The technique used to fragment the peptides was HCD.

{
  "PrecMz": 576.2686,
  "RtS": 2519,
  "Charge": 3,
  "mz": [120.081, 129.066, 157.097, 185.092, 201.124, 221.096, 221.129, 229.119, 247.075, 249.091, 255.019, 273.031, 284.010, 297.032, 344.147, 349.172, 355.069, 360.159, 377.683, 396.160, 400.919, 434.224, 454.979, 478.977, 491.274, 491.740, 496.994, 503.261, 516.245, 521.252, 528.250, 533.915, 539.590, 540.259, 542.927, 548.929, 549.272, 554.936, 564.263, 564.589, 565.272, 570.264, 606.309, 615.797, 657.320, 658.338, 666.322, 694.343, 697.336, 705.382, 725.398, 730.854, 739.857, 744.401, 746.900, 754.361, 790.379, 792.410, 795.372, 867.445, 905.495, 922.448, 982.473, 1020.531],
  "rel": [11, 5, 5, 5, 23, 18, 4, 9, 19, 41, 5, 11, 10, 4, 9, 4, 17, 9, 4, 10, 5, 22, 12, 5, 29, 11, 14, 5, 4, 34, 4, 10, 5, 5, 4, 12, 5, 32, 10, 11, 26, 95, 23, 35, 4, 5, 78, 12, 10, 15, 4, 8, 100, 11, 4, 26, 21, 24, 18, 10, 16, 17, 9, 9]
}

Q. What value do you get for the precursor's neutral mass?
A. M = (m/z − 1.00728) × 3 = 1725.784 Da.

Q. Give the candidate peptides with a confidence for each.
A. M(ox)TFTTFDLGGHEQAR
ID confidence: firm
Also possible: none

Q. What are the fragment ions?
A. imm. F 120.081, b2-CH4SO 185.092, internal-DL-CO 201.124, a2 221.096, internal-DL 229.119, b2 249.091, y6++ 349.172, y7++ 377.683, b3 396.160, y8++ 434.224, y9++ 491.740, y4 503.261, prec-CH4SO+++ 554.936, y10++ 565.272, prec-H2O+++ 570.264, y11++ 615.797, y12-H2O++ 657.320, y12++ 666.322, y6 697.336, y13-H2O++ 730.854, y13++ 739.857, y7 754.361, y14++ 790.379, y8 867.445, y9 982.473

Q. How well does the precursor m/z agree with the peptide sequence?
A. Using the theoretical m/z of 576.2666, one obtains an error of +3.4 ppm.